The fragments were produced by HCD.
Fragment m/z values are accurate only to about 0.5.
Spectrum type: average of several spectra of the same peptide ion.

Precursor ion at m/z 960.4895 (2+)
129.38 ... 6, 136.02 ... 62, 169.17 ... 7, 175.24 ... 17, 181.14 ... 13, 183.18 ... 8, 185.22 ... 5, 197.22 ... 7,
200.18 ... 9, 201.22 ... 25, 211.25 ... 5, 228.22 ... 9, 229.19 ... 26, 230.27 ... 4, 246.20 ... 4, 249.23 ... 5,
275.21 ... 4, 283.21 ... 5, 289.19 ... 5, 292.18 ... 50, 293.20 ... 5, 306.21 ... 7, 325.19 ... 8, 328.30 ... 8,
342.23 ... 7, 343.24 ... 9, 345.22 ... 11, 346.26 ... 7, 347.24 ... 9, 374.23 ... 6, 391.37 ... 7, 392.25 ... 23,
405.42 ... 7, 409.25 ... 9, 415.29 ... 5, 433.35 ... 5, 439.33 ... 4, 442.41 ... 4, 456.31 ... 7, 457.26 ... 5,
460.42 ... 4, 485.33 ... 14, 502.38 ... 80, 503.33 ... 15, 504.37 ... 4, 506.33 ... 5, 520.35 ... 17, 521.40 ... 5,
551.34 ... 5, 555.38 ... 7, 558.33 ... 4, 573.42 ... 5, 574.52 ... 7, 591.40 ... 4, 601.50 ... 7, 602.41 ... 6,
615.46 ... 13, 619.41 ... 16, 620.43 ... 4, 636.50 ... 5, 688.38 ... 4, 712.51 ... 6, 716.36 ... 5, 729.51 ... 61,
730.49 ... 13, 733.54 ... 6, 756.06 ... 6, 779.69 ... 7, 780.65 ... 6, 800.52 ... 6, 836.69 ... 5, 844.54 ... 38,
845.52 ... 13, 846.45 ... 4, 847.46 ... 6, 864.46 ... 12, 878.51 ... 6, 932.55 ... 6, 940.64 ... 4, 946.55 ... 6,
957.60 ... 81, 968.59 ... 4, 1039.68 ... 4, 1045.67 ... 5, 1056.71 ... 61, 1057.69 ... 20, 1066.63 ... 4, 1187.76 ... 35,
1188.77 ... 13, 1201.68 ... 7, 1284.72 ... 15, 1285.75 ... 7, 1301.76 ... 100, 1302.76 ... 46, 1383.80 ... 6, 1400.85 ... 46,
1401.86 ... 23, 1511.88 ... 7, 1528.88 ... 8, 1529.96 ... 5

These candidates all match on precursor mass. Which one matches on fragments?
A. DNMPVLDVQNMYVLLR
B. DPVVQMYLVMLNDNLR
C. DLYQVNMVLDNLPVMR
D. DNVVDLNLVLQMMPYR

(C)

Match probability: 99%
Fragment annotation: imm. Y (136.02); y1 (175.24); a2 (201.22); b2-H2O (211.25); b2 (229.19); y2-NH3 (289.19); y2 (306.21); b3-H2O (374.23); b3 (392.25); y3 (405.42); y4-NH3 (485.33); y4 (502.38); b4 (520.35); b4 13C (521.40); a5 (591.40); b5-H2O (601.50); y5 (615.46); b5 (619.41); b5 13C (620.43); y6-NH3 (712.51); b6-NH3 (716.36); y6 (729.51); y6 13C (730.49); b6 (733.54); y7 (844.54); y7 13C (845.52); b7-NH3 (847.46); b7 (864.46); y8-NH3 (940.64); b8-NH3 (946.55); y8 (957.60); y9-NH3 (1039.68); y9 (1056.71); y9 13C (1057.69); y10 (1187.76); y10 13C (1188.77); y11-NH3 (1284.72); y11-NH3 13C (1285.75); y11 (1301.76); y11 13C (1302.76); y12-NH3 (1383.80); y12 (1400.85); y12 13C (1401.86); y13-NH3 (1511.88); y13 (1528.88); y13 13C (1529.96)